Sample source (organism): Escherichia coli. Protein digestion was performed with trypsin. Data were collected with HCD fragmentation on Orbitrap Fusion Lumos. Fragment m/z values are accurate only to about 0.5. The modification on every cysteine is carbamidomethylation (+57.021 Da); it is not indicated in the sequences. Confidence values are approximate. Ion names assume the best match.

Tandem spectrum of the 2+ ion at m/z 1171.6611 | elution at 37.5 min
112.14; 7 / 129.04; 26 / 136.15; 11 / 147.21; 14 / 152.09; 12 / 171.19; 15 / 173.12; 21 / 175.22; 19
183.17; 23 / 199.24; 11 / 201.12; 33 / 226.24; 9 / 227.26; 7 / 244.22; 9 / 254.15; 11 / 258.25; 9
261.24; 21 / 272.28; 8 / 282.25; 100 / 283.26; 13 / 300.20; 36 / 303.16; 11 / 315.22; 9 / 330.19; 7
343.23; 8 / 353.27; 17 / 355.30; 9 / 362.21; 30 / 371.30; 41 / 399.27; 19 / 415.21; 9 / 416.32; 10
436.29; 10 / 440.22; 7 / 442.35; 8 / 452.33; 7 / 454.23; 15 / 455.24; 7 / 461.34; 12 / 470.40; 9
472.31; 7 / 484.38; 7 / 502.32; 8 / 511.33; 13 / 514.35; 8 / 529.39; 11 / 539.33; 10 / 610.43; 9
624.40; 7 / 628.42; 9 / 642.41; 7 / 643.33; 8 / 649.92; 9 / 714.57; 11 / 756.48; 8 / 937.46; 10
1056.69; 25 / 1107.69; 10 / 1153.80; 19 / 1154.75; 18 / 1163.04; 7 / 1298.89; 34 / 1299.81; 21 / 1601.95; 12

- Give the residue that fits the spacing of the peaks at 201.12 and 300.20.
  A gap of 99.08 fits valine (V), residue mass 99.07.

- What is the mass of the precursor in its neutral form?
  The m/z less the proton mass (1.00728), all multiplied by 2, is 2341.308 Da.

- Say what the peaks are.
  - 147.21: y1 +K
- 261.24: y2 +N
- 362.21: y3 +T
- 461.34: y4 +V
- 1298.89: y11
- 649.92: y11^2
- 1601.95: y14 +GMD
- 937.46: y17^2 +TGI
- 201.12: b2 +VT
- 300.20: b3 +V
- 399.27: b4 +V
- 470.40: b5 +A
- 628.42: b7 +TG
- 129.04: y1-H2O
- 244.22: y2-NH3
- 1153.80: y10-NH3
- 183.17: b2-H2O
- 282.25: b3-H2O
- 452.33: b5-H2O
- 610.43: b7-H2O
- 173.12: a2
- 272.28: a3
- 371.30: a4
- 442.35: a5
- 1299.81: y11 M+1

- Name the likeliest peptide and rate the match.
  1) VTVVATGIGMDKRPEITLVTNK - 99%